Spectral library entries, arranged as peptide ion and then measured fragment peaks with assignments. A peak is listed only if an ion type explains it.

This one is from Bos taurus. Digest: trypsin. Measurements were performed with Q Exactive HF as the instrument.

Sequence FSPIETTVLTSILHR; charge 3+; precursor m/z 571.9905
120.081 Th, 100 imm. F / 173.129 Th, 10 internal TV-CO / 175.120 Th, 23 y1 / 183.149 Th, 39 internal PI-CO / 201.123 Th, 12 internal TV
207.113 Th, 42 a2 / 211.145 Th, 20 internal PI / 215.139 Th, 9 internal LT / 235.108 Th, 17 b2 / 243.133 Th, 5 internal IE
312.179 Th, 14 y2 / 313.191 Th, 6 y5++ / 340.187 Th, 17 internal PIE / 363.716 Th, 9 y6++ / 420.259 Th, 5 y7++
425.263 Th, 26 y3 / 493.957 Th, 21 y13+++ / 538.347 Th, 8 y4 / 542.281 Th, 6 internal PIETT / 625.379 Th, 32 y5
635.363 Th, 12 y11++ / 641.351 Th, 9 internal PIETTV / 691.902 Th, 6 y12++ / 726.428 Th, 45 y6 / 740.426 Th, 11 y13++
839.512 Th, 30 y7 / 938.577 Th, 10 y8 / 1039.623 Th, 5 y9 / 1140.665 Th, 10 y10 / 1269.708 Th, 11 y11
Match confidence: 99%

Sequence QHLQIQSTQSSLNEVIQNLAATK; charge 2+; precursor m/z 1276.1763
242.150 Th, 7 internal LQ / 248.114 Th, 10 b2-H2O / 248.160 Th, 6 y2 / 249.099 Th, 22 b2-NH3 / 266.125 Th, 15 b2
319.197 Th, 13 y3 / 361.197 Th, 6 b3-H2O / 362.182 Th, 13 b3-NH3 / 370.209 Th, 5 internal QIQ / 379.209 Th, 21 b3
390.235 Th, 23 y4 / 489.257 Th, 8 b4-H2O / 490.241 Th, 34 b4-NH3 / 503.319 Th, 12 y5 / 507.266 Th, 10 b4
603.327 Th, 23 b5-NH3 / 617.364 Th, 17 y6 / 620.354 Th, 19 b5 / 728.395 Th, 7 y7-NH3 / 730.403 Th, 8 b6-H2O
731.381 Th, 15 b6-NH3 / 745.423 Th, 20 y7 / 748.413 Th, 7 b6 / 789.381 Th, 5 b14-NH3++ / 858.508 Th, 23 y8
957.566 Th, 7 y9 / 1047.521 Th, 6 b9-NH3 / 1064.538 Th, 7 b9 / 1086.610 Th, 5 y10 / 1200.656 Th, 10 y11
1267.176 Th, 56 parent-H2O++ / 1267.668 Th, 100 parent-NH3++ / 1313.744 Th, 7 y12 / 1400.766 Th, 9 y13 / 1487.814 Th, 20 y14
1577.765 Th, 5 b14-NH3 / 1598.839 Th, 6 y15-NH3 / 1615.847 Th, 12 y15 / 1675.831 Th, 5 b15-H2O / 1676.824 Th, 12 b15-NH3
1716.903 Th, 14 y16 / 1788.915 Th, 5 b16-H2O / 1789.913 Th, 7 b16-NH3 / 1803.949 Th, 23 y17 / 1914.968 Th, 15 y18-NH3
1932.004 Th, 17 y18 / 2045.072 Th, 11 y19 / 2145.066 Th, 5 b19-NH3 / 2156.108 Th, 6 y20-NH3 / 2173.144 Th, 6 y20
2286.219 Th, 6 y21 / 2287.179 Th, 5 b21-NH3
Match confidence: 99%